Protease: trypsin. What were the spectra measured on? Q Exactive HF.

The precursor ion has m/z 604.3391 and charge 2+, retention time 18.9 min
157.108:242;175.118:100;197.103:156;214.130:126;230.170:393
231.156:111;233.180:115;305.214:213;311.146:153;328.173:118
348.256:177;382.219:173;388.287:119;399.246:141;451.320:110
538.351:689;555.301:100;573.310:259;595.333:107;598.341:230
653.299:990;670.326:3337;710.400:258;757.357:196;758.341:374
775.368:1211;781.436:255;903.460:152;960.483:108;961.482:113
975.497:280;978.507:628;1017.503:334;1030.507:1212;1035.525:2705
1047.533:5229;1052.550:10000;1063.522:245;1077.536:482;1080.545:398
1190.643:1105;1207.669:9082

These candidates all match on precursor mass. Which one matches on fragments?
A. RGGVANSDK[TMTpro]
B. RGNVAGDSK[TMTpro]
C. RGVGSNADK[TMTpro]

B, sequence RGNVAGDSK[TMTpro].

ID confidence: almost certain
Interpreted peaks:
  197.103 b2-NH3
  214.130 b2
  305.214 tag ion
  311.146 b3-NH3
  328.173 b3
  382.219 y5-H2O²⁺
  451.320 y1
  538.351 y2
  555.301 b6
  595.333 precursor-H2O²⁺
  653.299 b7-NH3
  670.326 b7
  710.400 y4
  757.357 b8
  781.436 y5
  1207.669 precursor